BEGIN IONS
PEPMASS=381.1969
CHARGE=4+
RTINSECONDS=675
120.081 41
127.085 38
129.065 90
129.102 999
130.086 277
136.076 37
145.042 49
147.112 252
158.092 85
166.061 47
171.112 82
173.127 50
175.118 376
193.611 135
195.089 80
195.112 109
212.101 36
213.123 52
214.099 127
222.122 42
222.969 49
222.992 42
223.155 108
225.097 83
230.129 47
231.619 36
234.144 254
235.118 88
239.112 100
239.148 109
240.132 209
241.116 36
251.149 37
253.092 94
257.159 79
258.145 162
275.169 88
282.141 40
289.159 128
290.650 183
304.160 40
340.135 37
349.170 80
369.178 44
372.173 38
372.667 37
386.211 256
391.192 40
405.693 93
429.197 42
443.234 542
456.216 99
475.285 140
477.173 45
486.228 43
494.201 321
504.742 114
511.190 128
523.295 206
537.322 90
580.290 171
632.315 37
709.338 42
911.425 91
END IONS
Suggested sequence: KEQKPTTEHGPNR (confidence 99%)
Theoretical neutral mass: 1520.7696 Da; Intensity explained: 37%; Bond coverage: 11 of 12; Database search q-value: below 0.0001; Protein match: Zinc finger CW-type PWWP domain protein 1 (Zcwpw1, Q6IR42); Observed mass: 1520.758 Da; Order not shown by the fragments: K1-E2
Ions assigned:
y4	443.23
y1	175.12
b3	386.21
b2-H2O	240.13
y5++	290.65
y5	580.29
b2	258.15
y3++	193.61
y2	289.16
y9++	504.74
y8++	456.22
y7++	405.69
y8	911.43
y1-NH3	158.09
b3-NH3	369.18
y4++	222.12
internal PTTE	429.20
y6	709.34
y5-NH3++	282.14
b2-NH3	241.12

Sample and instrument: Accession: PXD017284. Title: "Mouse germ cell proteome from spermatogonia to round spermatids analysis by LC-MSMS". The sample material stems from Mus musculus. Sample details: material: male germ cells; fraction: fraction 1. The digest was prepared with trypsin. Fragmentation by HCD; spectra measured on Q Exactive HF.